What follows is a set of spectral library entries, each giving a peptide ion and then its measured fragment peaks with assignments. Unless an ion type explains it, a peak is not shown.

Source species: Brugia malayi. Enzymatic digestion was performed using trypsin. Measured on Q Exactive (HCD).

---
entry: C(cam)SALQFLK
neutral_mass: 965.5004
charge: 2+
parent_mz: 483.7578
msms:
  - [101.071, 26, "imm. Q"]
  - [120.081, 100, "imm. F"]
  - [129.102, 39, "y1-18"]
  - [130.086, 44, "y1-17"]
  - [133.043, 50, "a1"]
  - [147.113, 63, "y1"]
  - [157.133, 18, "int. AL-28"]
  - [159.076, 11, "int. SA"]
  - [185.128, 15, "int. AL"]
  - [220.075, 39, "a2"]
  - [230.059, 12, "b2-18"]
  - [242.149, 37, "int. LQ"]
  - [248.069, 27, "b2"]
  - [260.196, 29, "y2"]
  - [301.096, 30, "b3-18"]
  - [313.186, 18, "int. ALQ"]
  - [319.106, 33, "b3"]
  - [389.217, 15, "int. LQF"]
  - [407.264, 25, "y3"]
  - [474.751, 17, "precursor-18(2+)"]
  - [517.312, 10, "y4-18"]
  - [518.295, 17, "y4-17"]
  - [535.323, 19, "y4"]
  - [648.406, 29, "y5"]
  - [719.445, 45, "y6"]
  - [806.476, 26, "y7"]
Chance of being right: 99%